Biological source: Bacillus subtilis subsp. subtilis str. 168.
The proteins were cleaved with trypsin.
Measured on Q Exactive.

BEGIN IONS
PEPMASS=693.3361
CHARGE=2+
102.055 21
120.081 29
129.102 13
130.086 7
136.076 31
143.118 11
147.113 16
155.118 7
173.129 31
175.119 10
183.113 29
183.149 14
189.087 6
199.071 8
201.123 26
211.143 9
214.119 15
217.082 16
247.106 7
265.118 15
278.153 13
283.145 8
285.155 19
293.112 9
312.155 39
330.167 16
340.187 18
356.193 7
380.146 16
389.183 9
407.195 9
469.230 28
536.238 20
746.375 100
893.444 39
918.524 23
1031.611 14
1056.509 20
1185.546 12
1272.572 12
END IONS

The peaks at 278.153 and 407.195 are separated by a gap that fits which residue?
The match is glutamate (E): gap 129.042, residue mass 129.043.

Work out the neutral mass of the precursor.
Applying (m/z − 1.00728) × 2 yields 1384.658 Da.

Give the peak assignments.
{"y1 +K": 147.113, "y2 +M": 278.153, "y3 +E": 407.195, "y4 +E": 536.238, "y6 +PI": 746.375, "y7 +F": 893.444, "y8 +Y": 1056.509, "y9 +E": 1185.546, "y10 +S": 1272.572, "b2 +LS": 201.123, "b3 +E": 330.167, "y1-H2O": 129.102, "y1-NH3": 130.086, "y3-H2O": 389.183, "b2-H2O": 183.113, "b3-H2O": 312.155, "a2": 173.129, "internal-PI-CO": 183.149, "internal-SE-CO": 189.087, "internal-SE-H2O": 199.071, "internal-PI": 211.143, "internal-SE": 217.082, "internal-EY-CO": 265.118, "internal-EY": 293.112, "internal-PIE": 340.187, "internal-SEY": 380.146, "internal-PIEE": 469.230, "imm E": 102.055, "imm F": 120.081, "imm Y": 136.076}

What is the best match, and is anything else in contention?
1) LSEYFPIEEMK, 99%

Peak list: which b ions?
b2 and b3.

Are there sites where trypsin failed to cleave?
No missed cleavages.

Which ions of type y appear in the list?
y1, y2, y3, y4, y6, y7, y8, y9 and y10.